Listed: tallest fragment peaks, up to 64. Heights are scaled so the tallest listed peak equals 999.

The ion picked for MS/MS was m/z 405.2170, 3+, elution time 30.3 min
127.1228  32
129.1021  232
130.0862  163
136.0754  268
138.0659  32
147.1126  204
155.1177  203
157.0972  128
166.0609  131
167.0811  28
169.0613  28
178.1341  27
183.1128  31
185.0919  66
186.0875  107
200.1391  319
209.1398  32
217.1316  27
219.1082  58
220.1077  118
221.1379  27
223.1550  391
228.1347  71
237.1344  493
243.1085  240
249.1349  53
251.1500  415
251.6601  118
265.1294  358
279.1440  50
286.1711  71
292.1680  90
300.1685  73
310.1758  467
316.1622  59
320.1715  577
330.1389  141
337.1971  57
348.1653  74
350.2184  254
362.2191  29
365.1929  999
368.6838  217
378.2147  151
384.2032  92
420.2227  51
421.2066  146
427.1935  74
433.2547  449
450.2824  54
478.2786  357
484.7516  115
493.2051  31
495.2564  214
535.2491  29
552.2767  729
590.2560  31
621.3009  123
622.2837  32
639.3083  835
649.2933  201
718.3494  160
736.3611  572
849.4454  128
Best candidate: [+57.0215]-AVHLPSGGQYK (confidence 75%)
Fragment matches: y(1)-H2O (129.10) | y(1)-NH3 (130.09) | Imm-Y (136.08) | y(1) (147.11) | internal PS-CO (157.10) | internal PS-H2O (167.08) | internal PS (185.09) | internal GQ (186.09) | a(2) (200.14) | internal VH-CO (209.14) | internal HL-CO (223.16) | b(2) (228.13) | internal VH (237.13) | internal GGQ (243.11) | internal HL (251.15) | y(2) (310.18) | internal SGGQ (330.14) | a(3) (337.20) | internal VHL (350.22) | b(3) (365.19) | y(7)²⁺ (368.68) | y(3)-H2O (420.22) | y(3)-NH3 (421.21) | internal PSGGQ (427.19) | a(4) (450.28) | b(4) (478.28) | y(9)-H2O²⁺ (484.75) | y(4) (495.26) | y(5)-NH3 (535.25) | y(5) (552.28) | internal PSGGQY (590.26) | y(6)-H2O (621.30) | y(6)-NH3 (622.28) | y(6) (639.31) | y(7)-H2O (718.35) | y(7) (736.36) | y(8) (849.45)

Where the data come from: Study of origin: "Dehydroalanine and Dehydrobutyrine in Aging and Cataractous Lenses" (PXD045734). Origin (species): Homo sapiens. The sample: material: lens fiber cells; extract: urea-insoluble fraction; lens region: inner nucleus. The protease here was trypsin. MS instrument: Q Exactive | fragmentation: HCD.